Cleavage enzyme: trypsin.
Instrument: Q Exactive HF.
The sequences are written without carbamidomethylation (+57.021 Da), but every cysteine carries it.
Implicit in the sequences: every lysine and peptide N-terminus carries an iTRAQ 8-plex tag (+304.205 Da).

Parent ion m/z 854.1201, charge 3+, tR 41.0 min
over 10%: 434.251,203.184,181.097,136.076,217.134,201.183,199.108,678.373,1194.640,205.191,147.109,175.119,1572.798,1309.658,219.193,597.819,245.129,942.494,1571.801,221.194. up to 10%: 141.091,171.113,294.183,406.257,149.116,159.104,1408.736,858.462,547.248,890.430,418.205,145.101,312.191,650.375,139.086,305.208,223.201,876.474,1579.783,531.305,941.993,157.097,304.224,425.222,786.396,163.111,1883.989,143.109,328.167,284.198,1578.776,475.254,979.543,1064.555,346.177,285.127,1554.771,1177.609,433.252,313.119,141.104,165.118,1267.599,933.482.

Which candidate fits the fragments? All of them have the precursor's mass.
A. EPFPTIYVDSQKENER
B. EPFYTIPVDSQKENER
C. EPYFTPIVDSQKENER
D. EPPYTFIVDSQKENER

Choice A, EPFPTIYVDSQKENER. Ion matches (b and y): 15 for A, 13 for B, 11 for C and 10 for D.

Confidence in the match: 0.99
Ion assignments: {"175.119": "y1", "418.205": "y3", "547.248": "y4", "979.543": "y5", "1194.640": "y7", "597.819": "y7(2+)", "1309.658": "y8", "1408.736": "y9", "1571.801": "y10", "786.396": "y10(2+)", "941.993": "y13(2+)", "434.251": "b1", "531.305": "b2", "678.373": "b3", "876.474": "b5", "1177.609": "y7-17", "1554.771": "y10-17", "933.482": "y13-17(2+)", "858.462": "b5-18", "406.257": "a1", "650.375": "a3", "171.113": "internal-PT-28", "181.097": "internal-PT-18", "199.108": "internal-PT", "217.134": "internal-PF-28", "245.129": "internal-PF", "294.183": "internal-PTI-18", "312.191": "internal-PTI", "328.167": "internal-FPT-18", "346.177": "internal-FPT", "475.254": "internal-PTIY", "136.076": "immonium Y", "942.494": "y13(2+) isotope", "1572.798": "y10 isotope"}